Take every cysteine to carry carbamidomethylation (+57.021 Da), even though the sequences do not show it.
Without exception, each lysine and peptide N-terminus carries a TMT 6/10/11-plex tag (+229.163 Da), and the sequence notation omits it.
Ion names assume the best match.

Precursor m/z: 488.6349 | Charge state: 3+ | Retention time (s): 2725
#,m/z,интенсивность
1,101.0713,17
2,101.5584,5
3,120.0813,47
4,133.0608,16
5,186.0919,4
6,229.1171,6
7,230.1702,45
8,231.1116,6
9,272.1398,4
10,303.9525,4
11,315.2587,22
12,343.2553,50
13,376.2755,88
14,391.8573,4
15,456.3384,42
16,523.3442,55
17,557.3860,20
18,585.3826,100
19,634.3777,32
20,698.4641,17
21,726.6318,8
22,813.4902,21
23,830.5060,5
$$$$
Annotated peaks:
| m/z | ion |
|---|---|
| 376.28 | y(1) +K |
| 523.34 | y(2) +F |
| 343.26 | b(1) +I |
| 456.34 | b(2) +L |
| 585.38 | b(3) +E |
| 698.46 | b(4) +L |
| 813.49 | b(5) +D |
| 634.38 | y(3)-NH3 |
| 315.26 | a(1) |
| 557.39 | a(3) |
| 229.12 | int. LD |
| 101.07 | Imm-Q |
| 120.08 | Imm-F |
| 230.17 | intact tag |
Suggested sequence: ILELDQFK
Estimated probability: 99%
Mass error: +1.9 ppm
Share of listed intensity explained: 91%
Bonds covered: 7 of 7
Species: Homo sapiens
Observed mass: 1462.883 Da
Order not fixed by the main ion series: none

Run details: The analysed material came from Homo sapiens. Experimental condition: run type: fraction series; material: synovial tissue; mixed groups: rheumatoid arthritis pools and osteoarthritis pools; extract: high pH reversed-phase peptide fraction. The peptides result from digestion with trypsin. Recorded with HCD fragmentation (instrument: Q Exactive).